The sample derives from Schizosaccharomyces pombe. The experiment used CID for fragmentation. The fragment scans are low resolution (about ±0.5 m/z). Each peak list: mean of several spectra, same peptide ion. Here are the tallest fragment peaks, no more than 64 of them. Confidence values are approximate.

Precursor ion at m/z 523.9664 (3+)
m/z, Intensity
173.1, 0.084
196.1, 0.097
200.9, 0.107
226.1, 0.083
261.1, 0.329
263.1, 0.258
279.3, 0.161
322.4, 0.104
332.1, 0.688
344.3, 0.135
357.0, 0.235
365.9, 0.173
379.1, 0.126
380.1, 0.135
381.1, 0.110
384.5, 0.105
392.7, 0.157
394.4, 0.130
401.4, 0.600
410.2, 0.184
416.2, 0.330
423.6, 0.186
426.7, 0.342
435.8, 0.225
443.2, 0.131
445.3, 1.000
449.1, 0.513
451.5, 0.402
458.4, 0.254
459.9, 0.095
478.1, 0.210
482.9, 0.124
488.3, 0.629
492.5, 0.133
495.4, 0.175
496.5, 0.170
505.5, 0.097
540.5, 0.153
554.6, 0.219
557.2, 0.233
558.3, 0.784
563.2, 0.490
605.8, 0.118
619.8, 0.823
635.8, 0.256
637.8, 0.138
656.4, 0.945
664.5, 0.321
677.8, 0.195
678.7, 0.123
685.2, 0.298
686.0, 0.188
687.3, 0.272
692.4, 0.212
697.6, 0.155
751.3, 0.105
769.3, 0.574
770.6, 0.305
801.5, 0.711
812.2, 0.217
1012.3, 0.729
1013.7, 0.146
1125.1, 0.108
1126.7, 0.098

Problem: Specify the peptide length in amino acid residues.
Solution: Length: 14 residues.

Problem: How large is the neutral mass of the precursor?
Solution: It is 1568.877 Da, since (m/z − 1.00728) × 3 gives that value.

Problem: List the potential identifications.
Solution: SIVQEVLNELLANK
Reliability: near certain
Also possible: none close

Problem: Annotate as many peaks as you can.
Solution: y2 261.1 | y3 332.1 | y4 445.3 | y5 558.3 | y6 687.3 | y6++ 344.3 | y7 801.5 | y7++ 401.4 | y9 1013.7 | y11++ 635.8 | y12++ 685.2 | b2 200.9 | b5 557.2 | b6 656.4 | b7 769.3 | b9 1012.3 | b10++ 563.2 | b11++ 619.8 | b4-H2O 410.2 | a2 173.1

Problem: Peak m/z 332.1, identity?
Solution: At m/z 332.1 the ion is y3, which denotes the last 3 residues (ANK), charge 1+.